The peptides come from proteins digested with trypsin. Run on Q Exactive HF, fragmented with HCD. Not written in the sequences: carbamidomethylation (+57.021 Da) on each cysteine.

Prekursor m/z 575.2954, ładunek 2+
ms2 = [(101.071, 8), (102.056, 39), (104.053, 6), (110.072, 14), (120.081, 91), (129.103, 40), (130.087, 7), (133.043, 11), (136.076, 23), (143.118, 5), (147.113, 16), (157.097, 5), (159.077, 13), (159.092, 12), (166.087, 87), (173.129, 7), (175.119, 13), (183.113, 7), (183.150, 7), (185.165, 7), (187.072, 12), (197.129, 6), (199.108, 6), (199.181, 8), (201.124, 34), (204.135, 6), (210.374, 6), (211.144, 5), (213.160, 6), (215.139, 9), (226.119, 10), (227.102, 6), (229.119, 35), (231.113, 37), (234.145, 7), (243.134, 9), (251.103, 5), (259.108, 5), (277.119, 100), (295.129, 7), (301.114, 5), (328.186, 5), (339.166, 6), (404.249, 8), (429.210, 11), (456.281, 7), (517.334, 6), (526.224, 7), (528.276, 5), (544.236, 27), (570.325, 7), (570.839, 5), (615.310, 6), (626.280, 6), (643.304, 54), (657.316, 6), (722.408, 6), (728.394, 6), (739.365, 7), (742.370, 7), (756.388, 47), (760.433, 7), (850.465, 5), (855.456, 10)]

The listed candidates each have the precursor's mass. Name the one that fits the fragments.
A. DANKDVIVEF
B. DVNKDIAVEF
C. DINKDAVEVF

Select A (DANKDVIVEF).

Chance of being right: 99%
Fragment ions:
y1 166.087
y2 295.129
b2 187.072
b3 301.114
b4 429.210
b5 544.236
b6 643.304
b7 756.388
b8 855.456
y2-H2O 277.119
b5-H2O 526.224
b6-NH3 626.280
b7-NH3 739.365
a2 159.077
a6 615.310
a7 728.394
internal-VI-CO 185.165
internal-VE-CO 201.124
internal-VI 213.160
internal-VE 229.119
internal-DVI 328.186
internal-KDVI 456.281
Imm-E 102.056
Imm-F 120.081